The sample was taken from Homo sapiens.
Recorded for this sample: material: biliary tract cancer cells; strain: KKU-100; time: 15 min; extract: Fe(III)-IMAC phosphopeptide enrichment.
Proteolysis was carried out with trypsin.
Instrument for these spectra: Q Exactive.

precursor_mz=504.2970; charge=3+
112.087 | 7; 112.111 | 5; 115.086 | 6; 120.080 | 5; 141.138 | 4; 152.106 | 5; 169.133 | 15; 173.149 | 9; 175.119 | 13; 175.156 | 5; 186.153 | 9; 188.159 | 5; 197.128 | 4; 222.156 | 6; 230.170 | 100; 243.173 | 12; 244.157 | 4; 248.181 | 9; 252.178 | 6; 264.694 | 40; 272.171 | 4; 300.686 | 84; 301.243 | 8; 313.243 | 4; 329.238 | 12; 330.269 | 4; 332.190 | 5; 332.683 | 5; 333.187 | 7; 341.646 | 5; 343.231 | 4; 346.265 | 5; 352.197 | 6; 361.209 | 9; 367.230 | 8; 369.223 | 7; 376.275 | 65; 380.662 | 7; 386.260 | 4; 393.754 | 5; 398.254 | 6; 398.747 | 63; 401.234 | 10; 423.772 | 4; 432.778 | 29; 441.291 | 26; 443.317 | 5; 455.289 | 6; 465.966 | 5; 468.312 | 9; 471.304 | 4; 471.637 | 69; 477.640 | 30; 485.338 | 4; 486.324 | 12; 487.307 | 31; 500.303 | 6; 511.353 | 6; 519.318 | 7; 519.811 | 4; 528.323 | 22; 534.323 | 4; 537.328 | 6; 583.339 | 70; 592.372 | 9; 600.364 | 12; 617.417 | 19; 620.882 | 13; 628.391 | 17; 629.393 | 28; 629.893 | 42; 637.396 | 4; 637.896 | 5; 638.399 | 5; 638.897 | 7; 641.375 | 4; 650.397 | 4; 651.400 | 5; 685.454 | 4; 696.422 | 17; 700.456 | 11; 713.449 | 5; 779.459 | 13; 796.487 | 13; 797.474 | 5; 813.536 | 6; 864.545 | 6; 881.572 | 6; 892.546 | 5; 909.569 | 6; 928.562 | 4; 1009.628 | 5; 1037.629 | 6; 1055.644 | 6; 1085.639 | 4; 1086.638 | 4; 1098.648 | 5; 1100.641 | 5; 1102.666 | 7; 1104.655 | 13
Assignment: [TMT6plex]-VRDLT[Phospho]IQK[TMT6plex] - high
Calculated mass: 1509.8686 Da; Mass error: +0.4 ppm; Explained intensity: 51%; From protein: Aspartate--tRNA ligase, cytoplasmic (DARS1, P14868); Position in protein: 48-55; Taxon: Homo sapiens; Residues the ladder does not order: I6-Q7
Matched peaks: 230.170 = tag ion, 300.686 = b3(2+), 583.339 = b3-NH3, 471.637 = parent-H3PO4(3+), 376.275 = y1, 398.747 = b5-H3PO4(2+), 487.307 = y2-NH3, 617.417 = y3, 696.422 = b4-NH3, 796.487 = b5-H3PO4, 329.238 = b1, 243.173 = b2(2+), 600.364 = b3, 486.324 = y2-H2O, 700.456 = y4-H3PO4, 468.312 = b2-NH3, 301.243 = a1, 519.318 = b7-H3PO4(2+), 112.087 = immonium R-NH3, 1037.629 = b7-H3PO4, 813.536 = y5-H3PO4, 455.289 = b6-H3PO4(2+), 909.569 = b6-H3PO4, 713.449 = b4, 928.562 = y6-H3PO4, 485.338 = b2, 685.454 = a4, 244.157 = y2-NH3(2+)